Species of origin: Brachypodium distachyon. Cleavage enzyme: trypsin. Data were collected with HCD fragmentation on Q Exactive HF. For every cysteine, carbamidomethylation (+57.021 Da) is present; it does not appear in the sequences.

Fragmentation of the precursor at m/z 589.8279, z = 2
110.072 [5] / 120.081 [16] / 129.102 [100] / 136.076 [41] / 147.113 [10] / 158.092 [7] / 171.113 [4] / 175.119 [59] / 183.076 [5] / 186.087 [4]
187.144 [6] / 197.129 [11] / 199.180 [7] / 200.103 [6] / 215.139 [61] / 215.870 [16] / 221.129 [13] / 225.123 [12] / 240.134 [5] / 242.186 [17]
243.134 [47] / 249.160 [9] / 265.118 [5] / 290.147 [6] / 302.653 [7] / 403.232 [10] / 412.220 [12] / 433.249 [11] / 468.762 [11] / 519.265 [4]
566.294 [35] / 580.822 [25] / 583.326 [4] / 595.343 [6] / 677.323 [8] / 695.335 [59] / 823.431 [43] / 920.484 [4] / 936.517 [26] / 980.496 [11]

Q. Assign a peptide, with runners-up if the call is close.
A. ELLKEYIDR (99%)

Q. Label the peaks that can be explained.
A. 136.076 immonium Y, 158.092 y1-NH3, 175.119 y1, 215.139 a2, 225.123 b2-H2O, 242.186 int LK, 243.134 b2, 290.147 y2, 403.232 y3, 412.220 y6²⁺, 468.762 y7²⁺, 566.294 y4, 580.822 parent-H2O²⁺, 595.343 b5-H2O, 677.323 y5-H2O, 695.335 y5, 823.431 y6, 936.517 y7

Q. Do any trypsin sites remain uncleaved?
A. 1 missed: after K4.